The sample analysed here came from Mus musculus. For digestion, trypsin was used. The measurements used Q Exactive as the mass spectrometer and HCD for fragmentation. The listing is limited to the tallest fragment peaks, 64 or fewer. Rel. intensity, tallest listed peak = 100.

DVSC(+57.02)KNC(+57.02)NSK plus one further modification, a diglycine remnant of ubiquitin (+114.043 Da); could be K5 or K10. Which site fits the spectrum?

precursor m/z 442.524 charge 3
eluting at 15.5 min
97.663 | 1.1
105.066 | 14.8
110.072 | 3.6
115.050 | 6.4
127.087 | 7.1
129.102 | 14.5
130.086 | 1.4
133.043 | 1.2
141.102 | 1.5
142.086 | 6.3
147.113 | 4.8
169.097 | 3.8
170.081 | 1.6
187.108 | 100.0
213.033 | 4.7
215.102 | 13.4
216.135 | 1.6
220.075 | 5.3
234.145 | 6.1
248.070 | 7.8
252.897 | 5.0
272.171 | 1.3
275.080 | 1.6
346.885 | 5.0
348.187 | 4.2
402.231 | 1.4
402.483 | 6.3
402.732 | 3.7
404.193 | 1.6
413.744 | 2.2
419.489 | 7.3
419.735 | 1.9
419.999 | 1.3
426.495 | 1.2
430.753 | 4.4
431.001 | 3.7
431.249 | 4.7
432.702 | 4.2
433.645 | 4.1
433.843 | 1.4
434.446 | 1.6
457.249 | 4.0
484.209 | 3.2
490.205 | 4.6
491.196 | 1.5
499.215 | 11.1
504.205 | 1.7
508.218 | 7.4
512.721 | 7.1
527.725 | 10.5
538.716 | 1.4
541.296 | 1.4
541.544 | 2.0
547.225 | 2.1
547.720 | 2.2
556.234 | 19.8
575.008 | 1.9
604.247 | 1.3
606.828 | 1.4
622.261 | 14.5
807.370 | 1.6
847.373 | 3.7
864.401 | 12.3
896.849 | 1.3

For y1 at 147.113, y2 at 234.145 and y4 at 508.218, K5 gives a match and placement on K10 gives none. Assigned site K5: DVSC(+57.02)K(+114.04)NC(+57.02)NSK.

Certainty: 99%
What each peak is: 147.113 = y1; 234.145 = y2; 348.187 = y3; 508.218 = y4; 622.261 = y5; 864.401 = y6; 432.702 = y6++; 512.721 = y7++; 556.234 = y8++; 215.102 = b2; 129.102 = y1-H2O; 130.086 = y1-NH3; 216.135 = y2-H2O; 490.205 = y4-H2O; 491.196 = y4-NH3; 604.247 = y5-H2O; 847.373 = y6-NH3; 504.205 = y7-NH3++; 547.225 = y8-H2O++; 547.720 = y8-NH3++; 187.108 = a2; 220.075 = int SC(+57.02)-CO; 248.070 = int SC(+57.02); 275.080 = int NC(+57.02); 133.043 = Imm-C(cam)